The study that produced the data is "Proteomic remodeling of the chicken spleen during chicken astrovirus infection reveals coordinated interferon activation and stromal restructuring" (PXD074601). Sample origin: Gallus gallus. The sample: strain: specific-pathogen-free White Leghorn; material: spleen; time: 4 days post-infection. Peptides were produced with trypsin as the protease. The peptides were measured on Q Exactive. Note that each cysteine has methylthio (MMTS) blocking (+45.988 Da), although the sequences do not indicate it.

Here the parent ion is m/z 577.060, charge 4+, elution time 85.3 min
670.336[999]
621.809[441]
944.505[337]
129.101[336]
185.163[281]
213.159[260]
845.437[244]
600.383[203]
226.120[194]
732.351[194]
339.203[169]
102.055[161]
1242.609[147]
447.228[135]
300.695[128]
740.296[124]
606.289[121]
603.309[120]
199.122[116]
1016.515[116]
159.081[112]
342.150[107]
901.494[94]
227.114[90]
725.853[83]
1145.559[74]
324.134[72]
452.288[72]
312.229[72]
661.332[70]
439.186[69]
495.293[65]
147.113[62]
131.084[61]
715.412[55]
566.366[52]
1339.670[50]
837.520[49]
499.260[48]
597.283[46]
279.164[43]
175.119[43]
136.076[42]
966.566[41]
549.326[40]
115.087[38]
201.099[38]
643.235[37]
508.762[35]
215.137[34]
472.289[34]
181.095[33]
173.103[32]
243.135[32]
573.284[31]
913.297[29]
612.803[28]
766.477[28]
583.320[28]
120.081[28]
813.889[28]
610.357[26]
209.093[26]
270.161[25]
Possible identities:
#1 VKPQLLSAEPPEDWDTRPVK 99%
Formula: C104H165N27O32
Calculated monoisotopic mass: 2304.2114 Da
Intensity explained: 57%
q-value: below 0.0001
Protein's organism: Gallus gallus
Precursor neutral mass: 2304.211 Da
Residues whose order the peaks leave open: V1-L5, T16-V19
Interpreted peaks: 102.06 E immonium; 129.10 y1-H2O+; 147.11 y1+; 226.12 int(PQ); 300.70 y5++; 339.20 int(PQL); 439.19 int(PPED); 447.23 y11+++; 452.29 int(PQLL); 508.76 y8++; 566.37 b5+; 573.28 y9++; 600.38 y5+; 610.36 int(PQLLSA); 612.80 y10-H2O++; 621.81 y10++; 643.24 int(PEDWD); 661.33 y11-H2O++; 670.34 y11++; 715.41 y6+; 725.85 y12-H2O++; 766.48 b7+; 813.89 y14++; 837.52 b8+; 901.49 y7+; 966.57 b9+; 1016.52 y8+; 1145.56 y9+; 1242.61 y10+; 1339.67 y11+